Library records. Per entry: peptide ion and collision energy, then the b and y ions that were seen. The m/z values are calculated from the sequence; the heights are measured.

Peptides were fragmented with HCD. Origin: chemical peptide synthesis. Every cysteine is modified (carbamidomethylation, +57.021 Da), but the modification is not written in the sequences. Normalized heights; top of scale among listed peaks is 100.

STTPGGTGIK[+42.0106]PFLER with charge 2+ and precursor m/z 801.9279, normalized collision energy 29
175.119 4 y1
189.087 1 b2
304.162 3 y2
417.246 4 y3
657.364 100 y12 2+
661.367 34 y5
707.888 14 y13 2+
831.472 17 y6
944.556 4 y7
1001.578 17 y8
1102.625 5 y9
1159.647 6 y10
1216.668 9 y11
1313.721 18 y12

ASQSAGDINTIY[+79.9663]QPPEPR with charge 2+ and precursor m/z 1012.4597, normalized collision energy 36
159.076 6 b2
175.119 5 y1
272.172 63 y2
287.135 7 b3
374.167 5 b4
498.267 11 y4
595.320 100 y5
617.253 3 b7
723.378 14 y6
966.408 31 y7
1079.492 13 y8
1180.540 17 y9
1294.583 24 y10
1407.667 8 y11
1522.694 2 y12
1579.715 11 y13
1650.752 2 y14

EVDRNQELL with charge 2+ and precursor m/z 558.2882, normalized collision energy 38
132.102 30 y1
229.118 4 b2
245.186 17 y2
371.678 3 b6 2+
500.246 12 b4
614.289 16 b5
742.348 34 b6
772.431 4 y6
871.390 100 b7
887.458 17 y7
984.474 8 b8
986.527 1 y8

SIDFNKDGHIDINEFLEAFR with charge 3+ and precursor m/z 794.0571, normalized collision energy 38
175.119 61 y1
201.123 89 b2
316.150 74 b3
318.179 2 y5 2+
322.187 13 y2
393.224 73 y3
507.736 13 b9 2+
522.267 50 y4
577.262 3 b5
621.791 33 b11 2+
635.351 54 y5
752.383 3 y12 2+
782.420 83 y6
820.384 10 b7
838.407 4 y14 2+
877.405 13 b8
902.455 9 y15 2+
911.462 48 y7
959.476 5 y16 2+
1014.464 18 b9
1025.505 100 y8
1033.010 6 y17 2+
1090.524 6 y18 2+
1127.548 7 b10
1138.589 63 y9
1253.616 93 y10
1366.700 37 y11
1503.759 3 y12
1560.781 15 y13
1675.807 4 y14

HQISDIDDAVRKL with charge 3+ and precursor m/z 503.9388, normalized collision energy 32
132.102 4 y1
233.624 2 b4 2+
258.187 2 y4 2+
260.197 3 y2
266.125 35 b2
293.705 20 y5 2+
351.219 21 y6 2+
379.209 18 b3
408.732 15 y7 2+
416.298 12 y3
465.274 9 y8 2+
466.241 16 b4
515.366 27 y4
566.304 8 y10 2+
581.268 100 b5
586.404 35 y5
622.846 5 y11 2+
625.810 2 b11 2+
686.875 3 y12 2+
689.857 4 b12 2+
694.352 17 b6
701.430 47 y6
809.379 9 b7
816.457 54 y7
924.406 10 b8
929.541 2 y8
1044.568 2 y9
1131.600 8 y10

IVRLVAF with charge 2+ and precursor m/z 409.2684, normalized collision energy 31
166.086 100 y1
213.160 4 b2
237.123 22 y2
241.676 4 b4 2+
369.261 28 b3
482.345 33 b4
581.413 57 b5
605.377 30 y5
652.450 58 b6
704.445 29 y6

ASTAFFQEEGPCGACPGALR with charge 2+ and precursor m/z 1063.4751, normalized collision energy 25
175.119 14 y1
288.203 14 y2
331.161 12 b4
478.230 20 b5
513.314 76 y5
625.298 14 b6
673.345 47 y6
744.382 7 y7
753.357 11 b7
801.404 23 y8
824.864 14 y15 2+
882.399 12 b8
898.398 17 y16 2+
933.917 5 y17 2+
1011.442 15 b9
1058.487 65 y10
1068.463 6 b10
1115.508 100 y11
1244.551 56 y12
1373.594 54 y13
1453.605 13 b14
1501.652 38 y14
1613.636 17 b15
1648.721 33 y15
1795.789 5 y16

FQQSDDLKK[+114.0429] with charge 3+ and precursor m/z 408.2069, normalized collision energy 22
251.671 27 y3 2+
261.156 12 y1
276.134 100 b2
309.184 4 y4 2+
366.698 3 y5 2+
404.193 17 b3
410.214 11 y6 2+
474.243 33 y7 2+
491.225 5 b4
502.335 10 y3
538.273 12 y8 2+
606.252 8 b5
617.362 12 y4
721.279 22 b6
732.389 6 y5
819.421 10 y6
962.458 2 b8

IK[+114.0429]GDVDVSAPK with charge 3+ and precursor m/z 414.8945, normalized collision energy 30
147.113 11 y1
201.621 1 y4 2+
244.166 100 y2
251.155 3 y5 2+
264.642 2 b4 2+
315.203 17 y3
356.229 13 b2
371.690 3 b6 2+
402.235 73 y4
413.251 2 b3
501.303 26 y5
528.278 21 b4
616.330 19 y6
627.346 18 b5
715.398 2 y7
742.373 37 b6
841.441 2 b7
887.447 2 y9

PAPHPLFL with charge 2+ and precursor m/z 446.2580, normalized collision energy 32
132.102 24 y1
169.097 38 b2
202.108 5 b4 2+
250.634 13 b5 2+
266.150 8 b3
279.170 76 y2
307.176 31 b6 2+
380.711 7 b7 2+
392.254 4 y3
403.209 100 b4
489.307 54 y4
500.262 23 b5
613.346 37 b6
626.366 8 y5
723.419 19 y6
760.414 11 b7
794.456 10 y7

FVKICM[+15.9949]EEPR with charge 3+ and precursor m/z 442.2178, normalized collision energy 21
247.144 11 b2
272.172 17 y2
324.681 2 b5 2+
339.150 1 y5 2+
398.198 2 b6 2+
401.214 5 y3
419.165 3 y6 2+
462.720 3 b7 2+
475.707 2 y7 2+
488.323 1 b4
527.241 2 b8 2+
530.257 7 y4
539.755 100 y8 2+
589.289 41 y9 2+
648.354 1 b5
677.292 2 y5
837.323 1 y6
950.407 2 y7

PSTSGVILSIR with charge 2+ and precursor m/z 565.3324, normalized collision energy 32
175.119 11 y1
185.092 36 b2
286.140 6 b3
288.203 4 y2
373.172 4 b4
375.235 13 y3
430.193 2 b5
488.319 23 y4
529.262 6 b6
601.403 46 y5
642.346 4 b7
700.472 18 y6
755.430 1 b8
757.493 58 y7
844.525 72 y8
945.573 85 y9
955.546 2 b10
1032.605 100 y10